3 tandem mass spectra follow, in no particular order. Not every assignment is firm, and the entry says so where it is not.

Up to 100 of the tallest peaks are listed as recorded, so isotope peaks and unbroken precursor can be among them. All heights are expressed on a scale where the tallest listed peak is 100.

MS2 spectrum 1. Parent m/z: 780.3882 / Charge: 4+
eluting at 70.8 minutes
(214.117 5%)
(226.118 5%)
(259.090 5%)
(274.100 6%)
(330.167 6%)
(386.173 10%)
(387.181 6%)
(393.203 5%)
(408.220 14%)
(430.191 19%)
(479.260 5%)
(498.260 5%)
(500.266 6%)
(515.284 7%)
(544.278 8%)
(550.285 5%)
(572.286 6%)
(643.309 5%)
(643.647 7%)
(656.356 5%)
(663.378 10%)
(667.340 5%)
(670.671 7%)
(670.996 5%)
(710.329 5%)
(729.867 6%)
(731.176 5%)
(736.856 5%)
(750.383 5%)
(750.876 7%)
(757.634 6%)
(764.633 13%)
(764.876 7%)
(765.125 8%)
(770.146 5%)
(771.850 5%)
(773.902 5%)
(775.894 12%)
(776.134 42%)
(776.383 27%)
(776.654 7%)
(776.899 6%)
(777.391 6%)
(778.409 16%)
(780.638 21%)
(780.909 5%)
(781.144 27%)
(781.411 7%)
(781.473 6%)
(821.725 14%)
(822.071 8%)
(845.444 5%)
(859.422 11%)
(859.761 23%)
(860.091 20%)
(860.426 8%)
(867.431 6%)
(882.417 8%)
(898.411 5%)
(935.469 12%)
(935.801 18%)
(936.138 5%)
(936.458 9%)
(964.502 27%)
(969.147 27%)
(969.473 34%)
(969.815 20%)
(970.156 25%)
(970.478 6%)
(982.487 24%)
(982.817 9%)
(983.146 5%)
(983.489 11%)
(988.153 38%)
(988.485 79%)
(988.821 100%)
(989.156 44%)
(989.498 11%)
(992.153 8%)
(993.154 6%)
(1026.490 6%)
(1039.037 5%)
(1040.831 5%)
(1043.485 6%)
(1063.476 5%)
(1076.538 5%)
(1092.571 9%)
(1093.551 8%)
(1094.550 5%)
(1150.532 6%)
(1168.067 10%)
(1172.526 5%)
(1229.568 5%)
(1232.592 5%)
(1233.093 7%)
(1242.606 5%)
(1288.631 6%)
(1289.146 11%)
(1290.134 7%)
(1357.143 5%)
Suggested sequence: [Carbamidomethyl]-VGTDLLEEEITKFEEHVQSVDIAAFNK (0.85)
Modified residues: carbamidomethylation on the N-terminus
Share of listed intensity explained: 60%
Neutral mass: 3117.524 Da
Fragment matches: 214.117 b2, 274.100 internal-GTD, 408.220 y3, 430.191 b4, 479.260 y4, 550.285 y5, 643.309 b16+++, 643.647 b16+++ isotope, 656.356 b6, 663.378 y6, 775.894 p-H2O++++, 776.134 p-NH3++++, 776.383 p-NH3++++ isotope, 778.409 y7, 821.725 y21+++, 859.422 y22+++, 859.761 y22+++ isotope, 860.091 y22+++ 2nd isotope, 860.426 y22+++ 3rd isotope, 867.431 y15++, 935.469 y24+++, 935.801 y24+++ isotope, 936.138 y24+++ 2nd isotope, 964.502 y9, 969.147 y25+++, 969.473 y25+++ isotope, 969.815 y25+++ 2nd isotope, 970.156 y25+++ 3rd isotope, 988.153 y26+++, 988.485 y26+++ isotope, 988.821 y26+++ 2nd isotope, 989.156 y26+++ 3rd isotope, 1043.485 b9, 1092.571 y10, 1288.631 y22++

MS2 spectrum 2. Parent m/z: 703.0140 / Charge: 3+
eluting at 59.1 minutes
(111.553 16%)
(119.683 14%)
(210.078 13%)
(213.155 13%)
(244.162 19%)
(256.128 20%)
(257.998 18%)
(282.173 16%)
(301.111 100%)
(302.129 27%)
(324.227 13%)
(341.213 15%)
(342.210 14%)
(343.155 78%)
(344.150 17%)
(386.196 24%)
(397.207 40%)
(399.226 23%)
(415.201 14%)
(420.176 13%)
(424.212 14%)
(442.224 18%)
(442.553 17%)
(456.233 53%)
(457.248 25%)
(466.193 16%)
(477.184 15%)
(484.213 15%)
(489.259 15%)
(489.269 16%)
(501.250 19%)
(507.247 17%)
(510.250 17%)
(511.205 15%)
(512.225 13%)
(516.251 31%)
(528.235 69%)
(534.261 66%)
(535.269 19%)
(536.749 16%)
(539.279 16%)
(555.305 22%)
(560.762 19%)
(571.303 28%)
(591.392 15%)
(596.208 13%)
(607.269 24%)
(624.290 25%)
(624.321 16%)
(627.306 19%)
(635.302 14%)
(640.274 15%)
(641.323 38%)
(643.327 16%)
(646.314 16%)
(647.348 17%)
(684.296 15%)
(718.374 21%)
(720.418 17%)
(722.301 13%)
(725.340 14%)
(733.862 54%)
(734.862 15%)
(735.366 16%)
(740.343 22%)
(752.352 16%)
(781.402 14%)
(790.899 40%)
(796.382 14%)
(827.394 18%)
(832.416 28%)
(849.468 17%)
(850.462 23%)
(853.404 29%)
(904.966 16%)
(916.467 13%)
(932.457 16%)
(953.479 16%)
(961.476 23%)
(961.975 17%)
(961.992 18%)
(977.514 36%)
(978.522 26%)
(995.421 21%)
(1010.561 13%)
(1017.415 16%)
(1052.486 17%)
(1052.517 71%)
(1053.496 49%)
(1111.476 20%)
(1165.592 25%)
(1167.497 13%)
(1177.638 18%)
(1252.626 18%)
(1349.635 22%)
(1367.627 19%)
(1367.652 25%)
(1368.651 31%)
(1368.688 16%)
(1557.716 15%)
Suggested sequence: [Carbamidomethyl]-GADLNLVDSLGYNALHYSK (0.70)
Neutral mass: 2106.020 Da
Fragment matches: 301.111 b3, 397.207 y3, 442.224 internal-NLVD, 511.205 b5-NH3, 516.251 y4-H2O, 528.235 b5, 534.261 y4, 535.269 y4 isotope, 624.290 b6-NH3, 641.323 b6, 647.348 y5, 718.374 y6, 725.340 y13-NH3++, 733.862 y13++, 781.402 y14-H2O++, 832.416 y7, 961.476 y17++, 961.975 y17++ isotope, 1052.517 y9, 1165.592 y10, 1252.626 y11, 1349.635 y12-H2O, 1367.652 y12, 1368.651 y12 isotope

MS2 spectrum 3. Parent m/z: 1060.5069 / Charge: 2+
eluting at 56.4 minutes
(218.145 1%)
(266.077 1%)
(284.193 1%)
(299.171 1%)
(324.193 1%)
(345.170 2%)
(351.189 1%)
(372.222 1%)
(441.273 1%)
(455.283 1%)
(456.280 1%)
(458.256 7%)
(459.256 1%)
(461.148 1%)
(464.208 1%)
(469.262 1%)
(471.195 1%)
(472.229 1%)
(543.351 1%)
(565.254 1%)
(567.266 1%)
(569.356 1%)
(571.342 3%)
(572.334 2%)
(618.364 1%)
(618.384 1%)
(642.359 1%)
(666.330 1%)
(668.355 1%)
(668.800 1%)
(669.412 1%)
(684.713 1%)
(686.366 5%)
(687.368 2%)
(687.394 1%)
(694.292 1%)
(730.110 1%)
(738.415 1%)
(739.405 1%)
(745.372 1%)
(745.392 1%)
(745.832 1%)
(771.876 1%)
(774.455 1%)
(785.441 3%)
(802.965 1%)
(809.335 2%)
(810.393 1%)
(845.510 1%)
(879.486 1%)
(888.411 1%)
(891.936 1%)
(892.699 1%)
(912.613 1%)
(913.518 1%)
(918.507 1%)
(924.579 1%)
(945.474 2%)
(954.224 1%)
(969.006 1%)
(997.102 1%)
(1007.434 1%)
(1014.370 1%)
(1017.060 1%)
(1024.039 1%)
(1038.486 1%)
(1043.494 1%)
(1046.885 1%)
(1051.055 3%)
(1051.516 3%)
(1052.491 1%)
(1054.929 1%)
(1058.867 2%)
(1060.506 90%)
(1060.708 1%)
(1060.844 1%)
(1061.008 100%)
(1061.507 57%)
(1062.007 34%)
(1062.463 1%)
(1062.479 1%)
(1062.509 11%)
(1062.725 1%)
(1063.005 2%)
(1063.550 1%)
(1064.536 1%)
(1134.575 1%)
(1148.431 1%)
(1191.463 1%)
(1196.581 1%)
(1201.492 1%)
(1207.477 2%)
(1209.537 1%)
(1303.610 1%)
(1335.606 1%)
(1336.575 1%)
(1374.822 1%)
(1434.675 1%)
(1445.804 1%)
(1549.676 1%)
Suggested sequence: [Carbamidomethyl]-SSILLDVKPWDDETDMAK (0.40)
Neutral mass: 2118.999 Da
Fragment matches: 218.145 y2, 345.170 b3, 455.283 internal-ILLD, 456.280 internal-LDVK, 458.256 b4, 459.256 b4 isotope, 461.148 internal-DDET, 464.208 y4, 565.254 y5, 571.342 b5, 668.355 b6-H2O, 686.366 b6, 687.368 b6 isotope, 694.292 y6, 785.441 b7, 809.335 y7, 888.411 y15++, 913.518 b8, 1051.516 p-H2O++, 1060.506 p++, 1061.008 p++ isotope, 1061.507 p++ 2nd isotope, 1062.007 p++ 3rd isotope, 1207.477 y10, 1335.606 y11, 1434.675 y12, 1549.676 y13

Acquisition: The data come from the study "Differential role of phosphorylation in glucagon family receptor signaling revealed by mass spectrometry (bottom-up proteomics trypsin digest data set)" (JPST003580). Organism: Homo sapiens. The sample: strain: FreeStyle 293-F; material: cells; treatment: GIP (1-42); dose: 1 µM; time: 10 min. Peptides were produced with trypsin as the protease.